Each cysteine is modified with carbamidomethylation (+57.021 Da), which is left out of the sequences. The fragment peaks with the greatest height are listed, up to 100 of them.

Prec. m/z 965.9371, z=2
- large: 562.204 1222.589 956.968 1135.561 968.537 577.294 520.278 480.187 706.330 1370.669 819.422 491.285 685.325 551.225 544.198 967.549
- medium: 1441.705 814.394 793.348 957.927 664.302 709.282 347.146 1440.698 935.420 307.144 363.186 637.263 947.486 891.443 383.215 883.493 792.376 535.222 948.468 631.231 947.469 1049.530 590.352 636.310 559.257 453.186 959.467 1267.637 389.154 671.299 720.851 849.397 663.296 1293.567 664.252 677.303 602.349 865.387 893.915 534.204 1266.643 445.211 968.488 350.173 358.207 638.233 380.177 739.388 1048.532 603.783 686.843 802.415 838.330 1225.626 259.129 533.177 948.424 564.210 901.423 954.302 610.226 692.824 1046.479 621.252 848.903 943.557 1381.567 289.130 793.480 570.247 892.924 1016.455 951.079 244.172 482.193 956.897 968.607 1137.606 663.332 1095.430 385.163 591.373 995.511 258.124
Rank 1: GSCWAFSSTGALEGHHAR
Estimated confidence: 0.99
Modified residues: only the fixed ones
Chemical formula: C82H119N27O26S
Share of listed intensity explained: 31%
Bond coverage: 12 of 17
Residues whose order the peaks leave open: G1-S2, C3-W4, G10-A11, H16-R18
Labelled peaks:
mz,ion
383.215,y3
520.278,y4
577.294,y5
706.330,y6
819.422,y7
947.486,y9
1048.532,y10
1135.561,y11
1222.589,y12
685.325,y13(2+)
1440.698,y14
720.851,y14(2+)
893.915,y16(2+)
562.204,b5
709.282,b6
544.198,b5-H2O
1049.530,y10 isotope
1441.705,y14 isotope

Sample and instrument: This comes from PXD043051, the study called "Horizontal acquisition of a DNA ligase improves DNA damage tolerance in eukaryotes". The sample was obtained from Adineta vaga. Conditions of this sample: material: whole animal soluble protein extract. The protease used was trypsin. MS/MS acquired on timsTOF Pro.